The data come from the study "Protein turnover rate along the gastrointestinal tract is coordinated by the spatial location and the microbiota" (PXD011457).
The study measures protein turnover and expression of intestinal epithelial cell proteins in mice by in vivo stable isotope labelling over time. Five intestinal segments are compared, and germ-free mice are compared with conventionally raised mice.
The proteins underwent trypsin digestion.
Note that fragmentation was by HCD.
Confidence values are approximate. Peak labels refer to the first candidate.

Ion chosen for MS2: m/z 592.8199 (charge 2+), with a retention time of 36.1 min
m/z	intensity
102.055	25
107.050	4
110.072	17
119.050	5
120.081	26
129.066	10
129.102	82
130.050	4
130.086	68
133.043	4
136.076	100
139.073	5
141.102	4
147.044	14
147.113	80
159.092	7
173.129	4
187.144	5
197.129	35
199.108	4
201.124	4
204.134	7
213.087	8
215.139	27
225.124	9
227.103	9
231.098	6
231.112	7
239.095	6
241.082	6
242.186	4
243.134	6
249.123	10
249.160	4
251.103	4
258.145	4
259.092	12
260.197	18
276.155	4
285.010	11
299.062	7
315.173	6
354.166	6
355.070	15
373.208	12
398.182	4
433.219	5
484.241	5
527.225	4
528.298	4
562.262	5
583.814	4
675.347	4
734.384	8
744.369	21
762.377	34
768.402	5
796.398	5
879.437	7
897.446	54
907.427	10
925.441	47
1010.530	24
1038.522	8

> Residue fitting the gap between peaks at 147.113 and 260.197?
Delta = 113.084; match: leucine or isoleucine (L/I) (residue mass 113.084).

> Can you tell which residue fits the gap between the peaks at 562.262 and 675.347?
The match is leucine or isoleucine (L/I): gap 113.085, residue mass 113.084.

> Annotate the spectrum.
147.113 (y1 +K) | 260.197 (y2 +L) | 528.298 (y8++) | 433.219 (b3 +EFR) | 562.262 (b4 +E) | 675.347 (b5 +I) | 762.377 (b6 +S) | 925.441 (b7 +Y) | 1038.522 (b8 +L) | 129.102 (y1-H2O) | 130.086 (y1-NH3) | 242.186 (y2-H2O) | 744.369 (b6-H2O) | 907.427 (b7-H2O) | 102.055 (a1) | 249.123 (a2) | 734.384 (a6) | 897.446 (a7) | 1010.530 (a8) | 583.814 (parent-H2O++) | 173.129 (internal IS-CO) | 201.124 (internal IS) | 215.139 (internal EI-CO) | 225.124 (internal EI-H2O) | 243.134 (internal EI) | 251.103 (internal SY) | 120.081 (F immonium) | 136.076 (Y immonium)

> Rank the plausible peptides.
EFREISYLK [99%]

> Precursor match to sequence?
The m/z calculates to 592.8191, so the error is +1.3 ppm.

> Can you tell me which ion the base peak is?
m/z 136.076 is labelled Y immonium, which refers to the immonium ion of tyrosine.

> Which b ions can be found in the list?
b3, b4, b5, b6, b7 and b8.